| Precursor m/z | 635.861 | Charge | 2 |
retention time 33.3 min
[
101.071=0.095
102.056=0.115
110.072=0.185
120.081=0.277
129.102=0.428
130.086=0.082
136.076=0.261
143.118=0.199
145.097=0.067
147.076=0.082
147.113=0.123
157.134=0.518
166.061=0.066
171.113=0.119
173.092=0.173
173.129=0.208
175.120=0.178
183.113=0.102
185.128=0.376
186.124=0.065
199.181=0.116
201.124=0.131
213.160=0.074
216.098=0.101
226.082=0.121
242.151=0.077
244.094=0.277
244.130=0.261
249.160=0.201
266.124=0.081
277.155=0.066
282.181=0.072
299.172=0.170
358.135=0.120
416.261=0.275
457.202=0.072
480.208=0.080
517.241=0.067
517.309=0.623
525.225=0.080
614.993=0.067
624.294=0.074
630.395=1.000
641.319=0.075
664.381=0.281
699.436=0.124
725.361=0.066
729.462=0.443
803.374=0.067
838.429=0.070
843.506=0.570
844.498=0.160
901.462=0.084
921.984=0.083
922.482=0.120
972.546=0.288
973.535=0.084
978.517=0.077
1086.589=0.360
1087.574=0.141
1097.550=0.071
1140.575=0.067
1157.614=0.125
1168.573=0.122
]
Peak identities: 175.120 is y1; 416.261 is y4; 517.309 is y5; 630.395 is y6; 729.462 is y7; 843.506 is y8; 972.546 is y9; 1086.589 is y10; 185.128 is b2; 299.172 is b3; 641.319 is b6; 525.225 is b5-17; 624.294 is b6-17; 838.429 is b8-17; 157.134 is a2; 213.160 is int. VL; 216.098 is int. NE-28; 226.082 is int. NE-18; 242.151 is int. GAL; 244.094 is int. NE; 358.135 is int. NEN; 457.202 is int. NENV; 102.056 is immonium E
Peptide call: LANENVLTGALR 99%
Molecular formula: C54H95N17O18; Calculated mass: 1269.7041 Da; Backbone bonds with an ion: 8 of 11; Protein: LemA family protein (ANACAC_02983, B0MHM1); Residues: 88-99; Observed mass: 1269.707 Da

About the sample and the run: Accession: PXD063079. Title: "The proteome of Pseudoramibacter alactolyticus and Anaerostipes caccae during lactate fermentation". Species listed for the study: Anaerostipes caccae and Pseudoramibacter alactolyticus. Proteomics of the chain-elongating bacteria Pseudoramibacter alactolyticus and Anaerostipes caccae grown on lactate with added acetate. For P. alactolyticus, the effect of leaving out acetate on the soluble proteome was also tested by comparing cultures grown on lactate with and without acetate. Conditions of this sample: material: cells; time: mid-exponential phase. The protein sample was treated with trypsin for digestion. These are HCD spectra acquired on Q Exactive.